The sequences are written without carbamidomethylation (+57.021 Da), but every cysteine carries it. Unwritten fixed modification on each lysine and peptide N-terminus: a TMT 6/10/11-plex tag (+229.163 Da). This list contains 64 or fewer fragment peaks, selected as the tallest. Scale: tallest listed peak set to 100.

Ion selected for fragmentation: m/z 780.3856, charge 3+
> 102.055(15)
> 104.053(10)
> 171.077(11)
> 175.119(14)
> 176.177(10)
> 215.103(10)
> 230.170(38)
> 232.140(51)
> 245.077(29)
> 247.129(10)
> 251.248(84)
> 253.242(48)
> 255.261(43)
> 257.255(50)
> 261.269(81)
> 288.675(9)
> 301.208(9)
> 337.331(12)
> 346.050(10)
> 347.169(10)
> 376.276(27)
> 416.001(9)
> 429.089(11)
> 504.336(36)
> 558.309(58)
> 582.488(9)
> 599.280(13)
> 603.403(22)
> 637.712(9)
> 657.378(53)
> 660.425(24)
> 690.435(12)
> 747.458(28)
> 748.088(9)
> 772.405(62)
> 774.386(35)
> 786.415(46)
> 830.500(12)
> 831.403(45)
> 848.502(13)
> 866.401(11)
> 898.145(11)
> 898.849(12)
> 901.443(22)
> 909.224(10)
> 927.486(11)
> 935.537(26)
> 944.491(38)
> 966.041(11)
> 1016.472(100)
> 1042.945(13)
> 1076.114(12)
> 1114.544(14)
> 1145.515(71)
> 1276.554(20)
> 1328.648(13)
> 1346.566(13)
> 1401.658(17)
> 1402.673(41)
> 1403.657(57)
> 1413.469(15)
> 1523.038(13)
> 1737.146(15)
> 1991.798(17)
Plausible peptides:
1. AAGEVDEDEMQSTGSVQK, firm
PTMs: only the fixed ones | Chemical formula: C90[13C]8H161N23[15N]2O38S | Mass error: -0.6 ppm | Share of listed intensity explained: 40% | Backbone bonds with an ion: 15 of 17 | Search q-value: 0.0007 | Protein match: Coatomer subunit beta (MGAL_10B014351, A0A8B6F1F4) | Protein positions: 516-533 | Taxon: Mytilus galloprovincialis | Observed mass: 2338.135 Da | Residues the ladder does not order: A2-E4
Interpreted peaks: y1 at 376.276, y2 at 504.336, y3 at 603.403, y4 at 690.435, y5 at 747.458, y6 at 848.502, y7 at 935.537, b1 at 301.208, b4 at 558.309, b5 at 657.378, b6 at 772.405, b7 at 901.443, b8 at 1016.472, b9 at 1145.515, b10 at 1276.554, y6-H2O at 830.500, p-H2O^3 at 774.386, E immonium at 102.055, M immonium at 104.053, whole tag at 230.170

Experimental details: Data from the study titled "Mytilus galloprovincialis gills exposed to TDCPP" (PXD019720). The biological source of the sample is Mytilus galloprovincialis. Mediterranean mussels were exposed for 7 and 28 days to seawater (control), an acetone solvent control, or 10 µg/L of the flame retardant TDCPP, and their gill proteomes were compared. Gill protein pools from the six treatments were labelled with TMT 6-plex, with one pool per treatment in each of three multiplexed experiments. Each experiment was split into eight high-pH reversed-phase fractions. Sample details: run type: fraction series; material: gills; mixed conditions: control, solvent control (acetone) and TDCPP 10 µg/L at 7 and 28 days; extract: high pH reversed-phase peptide fraction; fraction: fraction 1. Enzymatic digestion was performed using trypsin. What were the spectra measured on? LTQ Orbitrap Elite.